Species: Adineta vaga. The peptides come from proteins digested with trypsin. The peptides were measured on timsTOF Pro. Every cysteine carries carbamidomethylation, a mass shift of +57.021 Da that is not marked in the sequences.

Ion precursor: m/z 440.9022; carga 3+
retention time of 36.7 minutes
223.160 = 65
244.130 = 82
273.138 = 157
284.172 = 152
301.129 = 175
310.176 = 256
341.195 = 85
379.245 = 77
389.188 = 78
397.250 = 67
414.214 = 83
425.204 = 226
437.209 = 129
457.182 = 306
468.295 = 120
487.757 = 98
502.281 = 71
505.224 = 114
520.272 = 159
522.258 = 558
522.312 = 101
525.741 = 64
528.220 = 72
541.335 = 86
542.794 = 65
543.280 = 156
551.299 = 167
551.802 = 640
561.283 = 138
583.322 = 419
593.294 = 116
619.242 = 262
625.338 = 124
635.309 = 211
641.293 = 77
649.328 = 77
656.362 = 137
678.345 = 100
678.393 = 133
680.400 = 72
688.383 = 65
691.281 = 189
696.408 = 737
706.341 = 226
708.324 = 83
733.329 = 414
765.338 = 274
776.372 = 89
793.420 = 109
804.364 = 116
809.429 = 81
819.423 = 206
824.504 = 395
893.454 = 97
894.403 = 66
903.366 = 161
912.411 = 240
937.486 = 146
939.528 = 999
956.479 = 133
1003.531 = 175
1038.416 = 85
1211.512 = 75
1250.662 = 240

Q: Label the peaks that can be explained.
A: [(284.172, "y2 +HK"), (468.295, "y4 +AI"), (583.322, "y5 +D"), (696.408, "y6 +I"), (824.504, "y7 +K"), (939.528, "y8 +D"), (551.802, "y9++ +Y"), (625.338, "y10++ +F"), (379.245, "y3-H2O"), (678.393, "y6-H2O"), (542.794, "y9-H2O++")]

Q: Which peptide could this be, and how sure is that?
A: AFYDKIDAIHK, probability 0.99